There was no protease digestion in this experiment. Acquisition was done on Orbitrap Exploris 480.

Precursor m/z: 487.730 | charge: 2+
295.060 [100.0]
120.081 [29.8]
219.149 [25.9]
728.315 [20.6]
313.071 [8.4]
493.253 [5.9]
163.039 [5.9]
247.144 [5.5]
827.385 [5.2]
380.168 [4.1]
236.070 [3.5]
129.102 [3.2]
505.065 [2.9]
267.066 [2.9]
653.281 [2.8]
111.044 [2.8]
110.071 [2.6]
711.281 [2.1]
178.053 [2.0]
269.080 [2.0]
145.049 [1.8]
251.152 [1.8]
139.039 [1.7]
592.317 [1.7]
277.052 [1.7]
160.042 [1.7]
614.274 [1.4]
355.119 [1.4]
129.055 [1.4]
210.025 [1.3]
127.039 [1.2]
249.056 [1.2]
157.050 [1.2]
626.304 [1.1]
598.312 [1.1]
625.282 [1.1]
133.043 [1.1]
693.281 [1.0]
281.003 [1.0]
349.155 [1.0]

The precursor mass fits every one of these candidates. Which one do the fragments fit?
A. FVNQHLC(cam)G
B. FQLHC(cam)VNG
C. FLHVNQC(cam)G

Option A. Counting the matched b and y ions gives 7 for A, 1 for B and 2 for C.

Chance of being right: 0.99
Ion assignments: 110.071 (H immonium) | 120.081 (F immonium) | 133.043 (C(cam) immonium) | 219.149 (a2) | 236.070 (y2) | 247.144 (b2) | 349.155 (y3) | 380.168 (internal NQH) | 493.253 (internal NQHL) | 598.312 (a5) | 614.274 (y5) | 626.304 (b5) | 711.281 (y6-NH3) | 728.315 (y6) | 827.385 (y7)